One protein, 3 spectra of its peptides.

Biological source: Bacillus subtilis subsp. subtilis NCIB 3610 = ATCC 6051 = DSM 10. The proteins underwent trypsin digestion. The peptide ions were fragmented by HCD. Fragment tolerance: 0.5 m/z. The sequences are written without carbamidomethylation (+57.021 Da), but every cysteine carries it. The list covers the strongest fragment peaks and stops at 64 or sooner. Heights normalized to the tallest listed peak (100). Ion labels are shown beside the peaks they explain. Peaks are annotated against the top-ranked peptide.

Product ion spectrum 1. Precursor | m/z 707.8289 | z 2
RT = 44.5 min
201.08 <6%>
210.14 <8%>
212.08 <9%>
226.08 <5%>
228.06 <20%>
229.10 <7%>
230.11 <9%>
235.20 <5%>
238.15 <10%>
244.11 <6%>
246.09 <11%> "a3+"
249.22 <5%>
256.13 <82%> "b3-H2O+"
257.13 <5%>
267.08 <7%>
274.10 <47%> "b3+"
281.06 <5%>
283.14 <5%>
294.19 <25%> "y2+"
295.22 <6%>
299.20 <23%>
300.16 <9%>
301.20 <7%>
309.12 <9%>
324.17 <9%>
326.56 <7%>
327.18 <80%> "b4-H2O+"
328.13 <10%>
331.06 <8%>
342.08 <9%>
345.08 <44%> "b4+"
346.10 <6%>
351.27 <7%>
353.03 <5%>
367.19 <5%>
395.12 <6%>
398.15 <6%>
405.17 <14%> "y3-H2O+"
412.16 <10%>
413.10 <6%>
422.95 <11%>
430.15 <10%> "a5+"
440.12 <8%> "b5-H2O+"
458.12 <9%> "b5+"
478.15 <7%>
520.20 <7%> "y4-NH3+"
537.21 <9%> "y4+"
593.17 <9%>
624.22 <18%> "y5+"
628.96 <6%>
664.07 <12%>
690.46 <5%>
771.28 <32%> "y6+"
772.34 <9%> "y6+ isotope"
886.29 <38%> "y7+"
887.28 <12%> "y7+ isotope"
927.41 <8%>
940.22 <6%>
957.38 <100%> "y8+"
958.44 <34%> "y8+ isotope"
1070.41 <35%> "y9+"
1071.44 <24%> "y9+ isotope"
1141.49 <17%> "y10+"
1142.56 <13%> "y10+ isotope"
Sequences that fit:
* DGTAIADFSNEFK [99%]

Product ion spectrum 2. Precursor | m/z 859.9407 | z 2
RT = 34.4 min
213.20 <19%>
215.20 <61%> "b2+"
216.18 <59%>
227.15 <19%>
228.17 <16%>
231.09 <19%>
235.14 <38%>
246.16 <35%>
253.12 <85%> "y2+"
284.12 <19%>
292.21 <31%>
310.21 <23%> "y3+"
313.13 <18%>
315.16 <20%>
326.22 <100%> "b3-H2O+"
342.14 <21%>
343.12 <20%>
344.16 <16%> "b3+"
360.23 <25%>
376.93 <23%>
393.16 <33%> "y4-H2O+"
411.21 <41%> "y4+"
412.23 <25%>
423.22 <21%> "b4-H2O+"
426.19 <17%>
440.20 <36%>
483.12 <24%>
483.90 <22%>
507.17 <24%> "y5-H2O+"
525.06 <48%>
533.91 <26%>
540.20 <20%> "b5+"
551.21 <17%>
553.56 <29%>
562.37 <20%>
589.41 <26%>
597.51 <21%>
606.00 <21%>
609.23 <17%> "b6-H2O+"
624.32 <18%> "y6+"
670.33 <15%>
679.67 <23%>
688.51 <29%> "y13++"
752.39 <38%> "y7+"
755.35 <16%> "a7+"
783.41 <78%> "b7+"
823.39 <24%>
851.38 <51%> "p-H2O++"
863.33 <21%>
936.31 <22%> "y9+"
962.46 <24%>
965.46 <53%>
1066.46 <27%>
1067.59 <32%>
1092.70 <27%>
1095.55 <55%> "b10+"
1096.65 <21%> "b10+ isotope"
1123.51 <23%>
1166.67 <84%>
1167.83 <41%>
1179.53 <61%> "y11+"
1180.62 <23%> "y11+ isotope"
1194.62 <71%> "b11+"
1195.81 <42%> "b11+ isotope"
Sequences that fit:
* LTEPVSRPSQVNTGSF [99%]

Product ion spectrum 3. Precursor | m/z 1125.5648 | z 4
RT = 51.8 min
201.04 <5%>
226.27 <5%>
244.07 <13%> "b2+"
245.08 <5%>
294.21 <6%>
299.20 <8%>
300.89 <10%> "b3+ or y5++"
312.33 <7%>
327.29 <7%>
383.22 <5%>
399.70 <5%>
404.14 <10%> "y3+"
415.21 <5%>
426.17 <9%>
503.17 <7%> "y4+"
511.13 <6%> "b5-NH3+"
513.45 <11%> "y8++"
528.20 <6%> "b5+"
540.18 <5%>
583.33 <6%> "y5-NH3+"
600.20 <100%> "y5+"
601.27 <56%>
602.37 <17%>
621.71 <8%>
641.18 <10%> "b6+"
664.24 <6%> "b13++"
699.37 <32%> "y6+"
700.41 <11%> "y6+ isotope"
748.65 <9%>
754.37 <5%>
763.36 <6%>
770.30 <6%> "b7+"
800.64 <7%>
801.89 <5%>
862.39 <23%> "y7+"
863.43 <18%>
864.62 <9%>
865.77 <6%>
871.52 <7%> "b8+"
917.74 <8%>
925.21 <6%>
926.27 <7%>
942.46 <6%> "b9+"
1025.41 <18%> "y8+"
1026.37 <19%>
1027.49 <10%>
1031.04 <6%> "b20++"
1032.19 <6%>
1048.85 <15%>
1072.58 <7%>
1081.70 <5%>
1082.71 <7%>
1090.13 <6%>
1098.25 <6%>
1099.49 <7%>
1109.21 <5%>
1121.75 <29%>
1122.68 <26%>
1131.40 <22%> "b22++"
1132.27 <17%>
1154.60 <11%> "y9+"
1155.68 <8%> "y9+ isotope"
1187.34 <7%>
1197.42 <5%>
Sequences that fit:
* KDGINLETAGVNDLTATHPLTVYYLAENEDSEYYVPVTKR [99%]

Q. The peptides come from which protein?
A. Spore germination protein GerM (gerM, P39072).

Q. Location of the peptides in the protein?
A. DGTAIADFSNEFK (142-154), KDGINLETAGVNDLTATHPLTVYYLAENEDSEYYVPVTKR (207-246), LTEPVSRPSQVNTGSF (351-366).

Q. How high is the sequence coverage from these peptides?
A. 19% of the protein: 69 of 366 residues.